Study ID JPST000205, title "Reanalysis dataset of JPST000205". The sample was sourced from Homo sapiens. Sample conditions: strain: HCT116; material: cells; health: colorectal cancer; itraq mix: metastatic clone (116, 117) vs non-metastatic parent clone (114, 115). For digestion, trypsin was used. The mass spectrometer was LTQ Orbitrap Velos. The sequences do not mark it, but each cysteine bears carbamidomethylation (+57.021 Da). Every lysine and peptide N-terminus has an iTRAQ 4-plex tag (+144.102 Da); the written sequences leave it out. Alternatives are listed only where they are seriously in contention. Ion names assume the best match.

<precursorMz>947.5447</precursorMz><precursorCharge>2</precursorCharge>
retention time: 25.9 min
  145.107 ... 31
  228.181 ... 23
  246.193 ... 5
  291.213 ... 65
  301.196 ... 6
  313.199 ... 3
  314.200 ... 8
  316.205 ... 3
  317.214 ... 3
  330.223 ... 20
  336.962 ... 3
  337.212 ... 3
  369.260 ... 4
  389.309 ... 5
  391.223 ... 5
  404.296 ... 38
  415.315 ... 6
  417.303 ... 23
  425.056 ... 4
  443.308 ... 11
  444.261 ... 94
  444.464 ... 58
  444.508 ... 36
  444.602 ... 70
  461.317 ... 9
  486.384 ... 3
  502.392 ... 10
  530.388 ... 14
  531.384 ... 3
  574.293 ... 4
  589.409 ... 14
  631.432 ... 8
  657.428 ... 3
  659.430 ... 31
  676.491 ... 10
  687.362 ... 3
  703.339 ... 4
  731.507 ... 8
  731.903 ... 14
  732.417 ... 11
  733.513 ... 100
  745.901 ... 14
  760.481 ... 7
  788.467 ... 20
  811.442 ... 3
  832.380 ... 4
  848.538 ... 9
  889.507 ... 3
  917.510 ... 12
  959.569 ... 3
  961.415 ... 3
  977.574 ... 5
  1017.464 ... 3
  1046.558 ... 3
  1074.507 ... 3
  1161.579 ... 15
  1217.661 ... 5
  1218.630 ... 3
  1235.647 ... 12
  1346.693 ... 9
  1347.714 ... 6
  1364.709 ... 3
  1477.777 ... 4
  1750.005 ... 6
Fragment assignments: {"y1 +K": 291.213, "y2 +L": 404.296, "y3 +K": 676.491, "y4 +G": 733.513, "y5 +D": 848.538, "y6 +E": 977.574, "y8 +EE": 1235.647, "y9 +E": 1364.709, "y10 +L": 1477.777, "b1 +K": 417.303, "b2 +L": 530.388, "b3 +E": 659.430, "b4 +E": 788.467, "b5 +E": 917.510, "b6 +E": 1046.558, "b7 +D": 1161.579, "b9 2+ +GK": 745.901, "y6-H2O": 959.569, "y8-H2O": 1217.661, "y9-H2O": 1346.693, "a1": 389.309, "a2": 502.392, "a3": 631.432, "a4": 760.481, "a5": 889.507, "int GK": 330.223, "int GKL": 443.308, "int EDGK": 574.293, "cleaved tag": 145.107, "b2 isotope": 531.384, "y9-H2O isotope": 1347.714}
Sequences that fit:
- KLEEEEDGKLK, 0.90
Modified residues: only the fixed ones | Molecular formula: C72[13C]12H144N18[15N]4O26 | Theoretical neutral mass: 1893.0906 Da | Mass error: -8.3 ppm | Share of listed intensity explained: 54% | Protein match: DNA topoisomerase 1 (TOP1, P11387) | Species: Homo sapiens | Observed mass: 1893.075 Da